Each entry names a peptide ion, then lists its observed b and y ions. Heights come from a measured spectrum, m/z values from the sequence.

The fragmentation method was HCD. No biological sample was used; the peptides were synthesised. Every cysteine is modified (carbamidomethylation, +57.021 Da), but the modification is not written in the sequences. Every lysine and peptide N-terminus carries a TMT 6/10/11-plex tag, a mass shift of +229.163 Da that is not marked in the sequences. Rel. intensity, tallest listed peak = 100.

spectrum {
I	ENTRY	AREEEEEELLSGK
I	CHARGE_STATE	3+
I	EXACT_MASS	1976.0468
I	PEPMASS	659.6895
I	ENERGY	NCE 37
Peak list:
229.158 | 2 b2²⁺
293.679 | 1 b3²⁺
358.200 | 6 b4²⁺
376.276 | 7 y1
422.722 | 5 b5²⁺
433.297 | 34 y2
487.243 | 15 b6²⁺
520.329 | 87 y3
551.764 | 27 b7²⁺
616.286 | 100 b8²⁺
633.413 | 38 y4
672.828 | 33 b9²⁺
715.394 | 3 b4
729.370 | 11 b10²⁺
746.497 | 12 y5
772.886 | 3 b11²⁺
844.436 | 3 b5
875.540 | 4 y6
973.479 | 6 b6
1004.583 | 2 y7
1102.521 | 8 b7
1133.625 | 2 y8
1231.564 | 27 b8
1344.648 | 11 b9
1544.764 | 1 b11
}

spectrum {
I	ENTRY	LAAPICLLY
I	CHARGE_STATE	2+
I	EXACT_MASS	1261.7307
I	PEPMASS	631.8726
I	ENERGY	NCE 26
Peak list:
182.081 | 10 y1
295.165 | 23 y2
485.328 | 28 b3
582.381 | 5 b4
695.465 | 64 b5
855.496 | 100 b6
968.580 | 95 b7
1081.664 | 5 b8
}

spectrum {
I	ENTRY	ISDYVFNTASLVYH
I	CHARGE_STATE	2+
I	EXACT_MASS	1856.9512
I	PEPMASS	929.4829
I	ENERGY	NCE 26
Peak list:
156.077 | 92 y1
319.140 | 100 y2
343.254 | 9 b1
418.208 | 24 y3
531.293 | 6 y4
545.313 | 23 b3
618.325 | 14 y5
708.377 | 9 b4
807.445 | 22 b5
954.513 | 16 b6
1051.521 | 6 y9
1068.556 | 12 b7
1169.604 | 8 b8
1240.641 | 12 b9
1313.652 | 9 y11
1327.673 | 15 b10
1440.757 | 17 b11
1539.826 | 45 b12
1702.889 | 16 b13
}

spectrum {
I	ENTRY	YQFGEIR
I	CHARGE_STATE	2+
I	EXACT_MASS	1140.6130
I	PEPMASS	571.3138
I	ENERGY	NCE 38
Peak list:
175.119 | 53 y1
288.203 | 100 y2
393.234 | 21 b1
474.267 | 5 y4
521.292 | 29 b2
621.336 | 8 y5
668.361 | 12 b3
725.382 | 25 b4
749.394 | 12 y6
854.425 | 75 b5
967.509 | 9 b6
}

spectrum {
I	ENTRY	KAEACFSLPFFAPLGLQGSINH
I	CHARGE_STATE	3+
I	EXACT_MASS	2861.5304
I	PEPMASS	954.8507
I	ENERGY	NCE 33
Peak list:
156.077 | 19 y1
270.120 | 10 y2
383.204 | 3 y3
394.258 | 6 b3²⁺
429.776 | 2 b4²⁺
470.236 | 2 y4
509.791 | 15 b5²⁺
518.283 | 8 y10²⁺
527.257 | 9 y5
553.801 | 3 y11²⁺
583.326 | 24 b6²⁺
587.428 | 3 b1
626.842 | 100 b7²⁺
627.336 | 39 y12²⁺
655.316 | 4 y6
658.465 | 1 b2
683.384 | 68 b8²⁺
731.910 | 4 b9²⁺
749.396 | 4 y14²⁺
768.400 | 3 y7
787.508 | 3 b3
805.444 | 22 b10²⁺
805.938 | 15 y15²⁺
825.421 | 14 y8
858.545 | 4 b4
878.978 | 10 b11²⁺
914.497 | 12 b12²⁺
938.505 | 3 y9
1019.565 | 3 b14²⁺
1035.558 | 35 y10
1106.595 | 12 y11
1165.644 | 5 b6
1252.676 | 14 b7
1253.664 | 13 y12
1365.760 | 18 b8
1400.732 | 2 y13
1497.785 | 10 y14
1609.881 | 2 b10
}

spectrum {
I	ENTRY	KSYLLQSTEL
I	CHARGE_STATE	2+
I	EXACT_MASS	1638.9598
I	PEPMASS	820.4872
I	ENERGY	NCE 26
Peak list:
261.145 | 4 y2
362.192 | 3 y3
449.224 | 4 y4
532.349 | 29 b5²⁺
577.283 | 5 y5
587.428 | 6 b1
596.379 | 66 b6²⁺
639.895 | 42 b7²⁺
674.460 | 2 b2
690.419 | 36 b8²⁺
754.940 | 100 b9²⁺
837.523 | 7 b3
950.608 | 10 b4
1063.692 | 16 b5
1191.750 | 10 b6
1278.782 | 5 b7
1379.830 | 1 b8
}